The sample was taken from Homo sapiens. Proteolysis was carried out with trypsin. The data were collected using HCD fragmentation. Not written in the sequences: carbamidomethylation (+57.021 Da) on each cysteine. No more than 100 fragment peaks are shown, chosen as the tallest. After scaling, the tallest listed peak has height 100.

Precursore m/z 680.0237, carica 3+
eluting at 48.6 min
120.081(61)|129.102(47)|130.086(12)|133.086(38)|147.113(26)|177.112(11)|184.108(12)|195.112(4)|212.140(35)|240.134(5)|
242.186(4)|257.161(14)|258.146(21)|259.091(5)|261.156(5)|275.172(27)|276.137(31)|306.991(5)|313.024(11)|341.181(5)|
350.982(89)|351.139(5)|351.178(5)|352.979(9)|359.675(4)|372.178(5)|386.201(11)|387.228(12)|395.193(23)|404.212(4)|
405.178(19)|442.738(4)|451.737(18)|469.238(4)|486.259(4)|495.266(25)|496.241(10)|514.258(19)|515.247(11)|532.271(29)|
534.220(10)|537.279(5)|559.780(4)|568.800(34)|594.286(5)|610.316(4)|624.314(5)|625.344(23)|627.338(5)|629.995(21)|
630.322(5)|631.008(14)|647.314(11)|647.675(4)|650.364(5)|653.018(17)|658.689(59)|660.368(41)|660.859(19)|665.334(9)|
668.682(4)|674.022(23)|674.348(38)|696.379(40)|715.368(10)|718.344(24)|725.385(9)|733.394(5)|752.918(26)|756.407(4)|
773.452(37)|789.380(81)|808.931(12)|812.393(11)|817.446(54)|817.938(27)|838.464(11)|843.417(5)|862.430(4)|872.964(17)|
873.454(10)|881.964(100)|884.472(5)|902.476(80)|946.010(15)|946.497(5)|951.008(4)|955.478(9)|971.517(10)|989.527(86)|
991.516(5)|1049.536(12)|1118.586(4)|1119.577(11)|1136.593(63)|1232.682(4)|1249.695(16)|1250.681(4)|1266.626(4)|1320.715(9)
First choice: M(+15.99)KEELAALFSELKQEQK 0.99
Mods: oxidation on M1 | Elemental formula: C89H148N22O30S | Precursor error: +2.0 ppm
Ion assignments: F immonium = 120.081, y1-H2O = 129.102, y1-NH3 = 130.086, y1 = 147.113, b2-CH4SO = 212.140, int. LK = 242.186, y2-H2O = 257.161, y2-NH3 = 258.146, int. EE = 259.091, y2 = 275.172, b2 = 276.137, b3-CH4SO = 341.181, b6^2 = 359.675, int. EEL = 372.178, y3-H2O = 386.201, y6^2 = 387.228, b7^2 = 395.193, y3 = 404.212, b3 = 405.178, b8^2 = 451.737, y8-H2O^2 = 486.259, y8^2 = 495.266, y4-H2O = 514.258, y4-NH3 = 515.247, y4 = 532.271, b4 = 534.220, b10-H2O^2 = 559.780, y9^2 = 568.800, y10^2 = 625.344, y16^3 = 631.008, b5 = 647.314, p-CH4SO^3 = 658.689, y5 = 660.368, y11^2 = 660.859, p-H2O^3 = 674.022, p-NH3^3 = 674.348, y12^2 = 696.379, b6 = 718.344, b7-CH4SO = 725.385, y13^2 = 752.918, y6 = 773.452, b7 = 789.380, b14-H2O^2 = 808.931, y14^2 = 817.446, b8-CH4SO = 838.464, y15-H2O^2 = 872.964, y15^2 = 881.964, y7-H2O = 884.472, b8 = 902.476, y16^2 = 946.010, y8-H2O = 971.517, y8 = 989.527, b9 = 1049.536, y9-H2O = 1118.586, y9-NH3 = 1119.577, y9 = 1136.593, y11 = 1320.715